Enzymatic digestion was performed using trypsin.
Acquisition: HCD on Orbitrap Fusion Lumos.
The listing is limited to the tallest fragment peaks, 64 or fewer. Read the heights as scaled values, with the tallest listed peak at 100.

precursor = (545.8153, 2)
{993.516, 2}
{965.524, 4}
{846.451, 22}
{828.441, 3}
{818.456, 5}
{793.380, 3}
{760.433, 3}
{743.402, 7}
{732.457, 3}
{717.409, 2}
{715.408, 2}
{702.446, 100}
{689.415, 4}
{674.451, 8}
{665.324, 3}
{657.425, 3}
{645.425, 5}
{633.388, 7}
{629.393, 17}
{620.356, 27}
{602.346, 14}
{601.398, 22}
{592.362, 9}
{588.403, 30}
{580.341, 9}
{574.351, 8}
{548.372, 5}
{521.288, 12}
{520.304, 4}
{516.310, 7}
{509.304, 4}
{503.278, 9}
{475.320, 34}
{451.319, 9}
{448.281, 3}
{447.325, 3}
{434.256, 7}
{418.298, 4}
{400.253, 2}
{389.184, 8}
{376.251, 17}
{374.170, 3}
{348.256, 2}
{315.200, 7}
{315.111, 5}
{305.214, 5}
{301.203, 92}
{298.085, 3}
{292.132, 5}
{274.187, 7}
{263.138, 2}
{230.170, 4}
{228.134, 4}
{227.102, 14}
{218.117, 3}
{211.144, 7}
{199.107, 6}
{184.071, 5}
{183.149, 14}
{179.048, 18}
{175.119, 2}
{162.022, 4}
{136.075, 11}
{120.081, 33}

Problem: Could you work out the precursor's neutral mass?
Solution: Evaluating 2 × (m/z − 1.00728) gives 1089.616 Da.

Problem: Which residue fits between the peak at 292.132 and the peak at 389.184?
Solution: Gap: 97.052 | Match: proline (P) | Residue mass: 97.053

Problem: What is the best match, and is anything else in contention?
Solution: [+304.2071]-AVLNPLC[+57.0215] - near certain

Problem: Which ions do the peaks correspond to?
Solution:
y1	179.048
y2	292.132
y3	389.184
b1	376.251
b2	475.320
b3	588.403
b4	702.446
a1	348.256
a2	447.325
a4	674.451
cleaved tag	305.214

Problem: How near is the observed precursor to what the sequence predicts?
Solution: Theoretical m/z = 545.8161, thus error = -1.5 ppm.

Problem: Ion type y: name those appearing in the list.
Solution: y1, y2 and y3.

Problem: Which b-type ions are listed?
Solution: b1, b2, b3 and b4.

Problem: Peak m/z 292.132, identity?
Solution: At m/z 292.132: y2, corresponding to the last 2 residues (LC), charge 1+.